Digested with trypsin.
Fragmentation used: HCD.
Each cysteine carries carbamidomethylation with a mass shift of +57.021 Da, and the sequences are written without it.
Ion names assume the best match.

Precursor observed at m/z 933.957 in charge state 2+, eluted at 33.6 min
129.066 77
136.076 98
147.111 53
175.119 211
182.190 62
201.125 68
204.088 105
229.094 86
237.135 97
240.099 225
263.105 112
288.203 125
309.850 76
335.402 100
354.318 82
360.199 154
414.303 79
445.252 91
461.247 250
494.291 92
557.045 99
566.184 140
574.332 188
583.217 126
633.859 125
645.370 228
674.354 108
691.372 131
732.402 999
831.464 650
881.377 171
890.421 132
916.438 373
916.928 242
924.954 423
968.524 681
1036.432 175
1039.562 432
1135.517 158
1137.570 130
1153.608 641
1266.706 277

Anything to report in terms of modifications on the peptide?
No, nothing to report.

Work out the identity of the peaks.
- y1 +R, 175.12
- y3 +GQ, 360.20
- y4 +T, 461.25
- y5 +L, 574.33
- y6 +A, 645.37
- y7 +S, 732.40
- y8 +V, 831.46
- y9 +H, 968.52
- y10 +A, 1039.56
- y11 +N, 1153.61
- y12 +L, 1266.71
- y12^2, 633.86
- y13^2 +D, 691.37
- b9, 1036.43
- b10 +V, 1135.52
- b2-18, 240.10
- b5-18, 583.22
- b8-18, 881.38
- prec-18^2, 924.95
- int(NN), 229.09
- int(HV), 237.14

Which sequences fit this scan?
- EQNNDLNAHVSALTGQR | high

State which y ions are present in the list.
y1, y3, y4, y5, y6, y7, y8, y9, y10, y11, y12 and y13.